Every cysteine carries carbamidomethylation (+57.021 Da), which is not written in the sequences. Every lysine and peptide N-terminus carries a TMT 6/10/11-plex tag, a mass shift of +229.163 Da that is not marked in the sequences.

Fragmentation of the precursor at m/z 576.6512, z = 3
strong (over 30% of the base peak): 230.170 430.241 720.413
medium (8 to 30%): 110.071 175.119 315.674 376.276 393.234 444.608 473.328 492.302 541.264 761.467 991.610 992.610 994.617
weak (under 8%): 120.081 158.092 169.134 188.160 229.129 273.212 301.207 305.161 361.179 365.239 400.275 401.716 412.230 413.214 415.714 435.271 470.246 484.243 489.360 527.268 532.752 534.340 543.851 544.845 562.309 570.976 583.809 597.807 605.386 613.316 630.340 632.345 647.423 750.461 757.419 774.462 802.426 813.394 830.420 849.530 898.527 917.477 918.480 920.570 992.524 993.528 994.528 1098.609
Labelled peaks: y1 +R (175.119); y3 +LF (435.271); y4 +V (534.340); y5 +L (647.423); y6 +N (761.467); y7 +H (898.527); y9 +AE (1098.609); b3 +RED (630.340); b3(2+) (315.674); b5 +AE (830.420); b5(2+) (415.714); b6(2+) +H (484.243); b7(2+) +N (541.264); b8(2+) +L (597.807); y1-17 (158.092); y2-17 (305.161); b3-17 (613.316); b5-17 (813.394); b7-17(2+) (532.752); a5 (802.426); precursor-17(3+) (570.976); immonium H (110.071); immonium F (120.081); whole tag (230.170)
Peptide: REDAEHNLVLFR, probability 0.99
Calculated mass: 1726.9318 Da
Error: +0.0 ppm
Matched intensity: 34%
Bonds covered: 7 of 11
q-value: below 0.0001
From protein: Peripherin (Prph, P21807)
Observed mass: 1726.932 Da
Order not shown by the fragments: R1-D3, A4-E5, L10-F11

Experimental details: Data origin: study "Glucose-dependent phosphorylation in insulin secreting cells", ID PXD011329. The sample was prepared from Rattus norvegicus. Conditions of this sample: strain: INS-1E; material: cell lysate; medium: Krebs-Ringer bicarbonate HEPES buffer; multiplexed conditions: high glucose 16.7 mM and low glucose 2.5 mM at 5, 30 and 60 min. The digest was prepared with trypsin. Source instrument: LTQ Orbitrap Elite.